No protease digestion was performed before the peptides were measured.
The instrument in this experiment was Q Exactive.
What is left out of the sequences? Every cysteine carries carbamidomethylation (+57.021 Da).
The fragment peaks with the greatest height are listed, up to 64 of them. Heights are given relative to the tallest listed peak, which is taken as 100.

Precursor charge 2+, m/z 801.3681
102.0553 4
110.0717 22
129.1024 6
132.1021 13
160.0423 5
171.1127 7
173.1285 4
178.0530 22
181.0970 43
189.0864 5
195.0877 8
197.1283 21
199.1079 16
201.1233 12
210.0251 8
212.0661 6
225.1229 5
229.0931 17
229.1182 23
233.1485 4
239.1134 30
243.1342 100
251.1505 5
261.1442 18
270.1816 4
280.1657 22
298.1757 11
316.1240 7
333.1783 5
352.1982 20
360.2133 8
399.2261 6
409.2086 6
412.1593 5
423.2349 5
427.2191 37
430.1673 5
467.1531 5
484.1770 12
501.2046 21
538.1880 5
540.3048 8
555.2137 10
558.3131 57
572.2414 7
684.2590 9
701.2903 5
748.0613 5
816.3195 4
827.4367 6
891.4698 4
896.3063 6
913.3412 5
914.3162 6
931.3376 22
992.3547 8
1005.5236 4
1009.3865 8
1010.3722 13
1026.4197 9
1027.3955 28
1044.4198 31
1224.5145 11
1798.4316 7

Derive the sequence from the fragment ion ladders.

Neutral mass 1600.722 Da (precursor m/z 801.3681, 2+).

y ions in order from the C-terminus, measured from water plus a proton (19.018):
y1 132.1021: +113.0843 = L/I
y2 261.1442: +129.0421 = E
y3 360.2133: +99.0691 = V
y5 558.3131: +198.0998 = a gap that could be P + T
Whole peptide (MH+) minus the last y ion: 1043.42 = residues not identified by this step

For the b series, read from the N-terminus and start from a proton (1.007):
b2 229.0931: +228.0858 = a gap that could be M + P, or N + N
b3 316.1240: +87.0309 = S
b4 430.1673: +114.0433 = N
b5 501.2046: +71.0373 = A
b6 572.2414: +71.0368 = A
b7 701.2903: +129.0489 = E
b9 931.3376: +230.0473 = tentatively D + D
b10 1044.4198: +113.0822 = L/I

Putting the steps together: <228.0858>SNAAE<230.0473>L<198.0998>VEL. This is not a full sequence. Read L as L or I.

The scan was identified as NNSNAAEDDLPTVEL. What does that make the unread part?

228.0858 Da is NN, whose residues add up to 228.086.
230.0473 Da is DD, whose residues add up to 230.054.
198.0998 Da is PT, whose residues add up to 198.100.
Its calculated mass is 1600.722 Da, and the precursor gives 1600.722.

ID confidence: secure, 99%
Fragment annotation: 102.06 [Imm-E], 132.10 [y1+], 171.11 [internal-PT-CO], 173.13 [internal-TV-CO], 181.10 [internal-PT-H2O], 199.11 [internal-PT], 201.12 [internal-TV], 212.07 [b2-NH3+], 229.09 [b2+], 229.12 [internal-DL], 243.13 [y2-H2O+], 261.14 [y2+], 280.17 [internal-PTV-H2O], 298.18 [internal-PTV], 316.12 [b3+], 360.21 [y3+], 412.16 [b4-H2O+], 427.22 [internal-DLPT], 430.17 [b4+], 484.18 [b5-NH3+], 501.20 [b5+], 540.30 [y5-H2O+], 555.21 [b6-NH3+], 558.31 [y5+], 572.24 [b6+], 684.26 [b7-NH3+], 701.29 [b7+], 914.32 [b9-NH3+], 931.34 [b9+], 1026.42 [b10-H2O+], 1027.40 [b10-NH3+], 1044.42 [b10+], 1224.51 [b12-H2O+]